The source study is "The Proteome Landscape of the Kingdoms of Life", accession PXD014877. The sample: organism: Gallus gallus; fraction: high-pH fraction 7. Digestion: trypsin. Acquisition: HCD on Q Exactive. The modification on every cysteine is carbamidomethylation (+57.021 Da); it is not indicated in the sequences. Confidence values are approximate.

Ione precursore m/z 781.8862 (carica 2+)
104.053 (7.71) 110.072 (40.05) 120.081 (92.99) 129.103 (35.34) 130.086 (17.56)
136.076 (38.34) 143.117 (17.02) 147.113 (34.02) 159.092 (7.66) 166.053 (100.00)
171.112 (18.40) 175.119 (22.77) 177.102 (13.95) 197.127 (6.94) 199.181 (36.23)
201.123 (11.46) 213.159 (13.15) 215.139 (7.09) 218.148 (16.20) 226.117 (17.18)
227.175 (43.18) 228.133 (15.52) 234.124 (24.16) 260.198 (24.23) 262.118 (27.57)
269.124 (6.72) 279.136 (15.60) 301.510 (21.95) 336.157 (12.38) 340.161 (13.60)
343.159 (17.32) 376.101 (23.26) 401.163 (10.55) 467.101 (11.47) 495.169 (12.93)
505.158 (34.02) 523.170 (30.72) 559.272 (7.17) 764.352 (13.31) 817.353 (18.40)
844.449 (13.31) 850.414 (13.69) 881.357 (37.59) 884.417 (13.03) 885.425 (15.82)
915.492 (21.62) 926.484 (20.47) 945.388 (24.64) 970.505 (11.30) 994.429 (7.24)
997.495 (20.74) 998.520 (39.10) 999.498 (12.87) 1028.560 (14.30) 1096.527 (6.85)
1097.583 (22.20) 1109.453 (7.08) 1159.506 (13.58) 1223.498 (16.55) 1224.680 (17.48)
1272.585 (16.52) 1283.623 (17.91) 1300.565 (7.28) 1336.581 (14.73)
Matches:
* LLLNDLGM[+15.9949]NSWDR, probability 0.90
Mods: oxidation on M8
Matched intensity: 19%
Backbone bonds with an ion: 6 of 12
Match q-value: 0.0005
Matched peaks: {"M immonium": 104.053, "W immonium": 159.092, "y1+": 175.119, "a2+": 199.181, "b2+": 227.175, "y7-CH4SO+": 817.353, "y7+": 881.357, "y8+": 994.429, "y9+": 1109.453, "y10-CH4SO+": 1159.506, "y10+": 1223.498, "y11-CH4SO+": 1272.585, "y11+": 1336.581}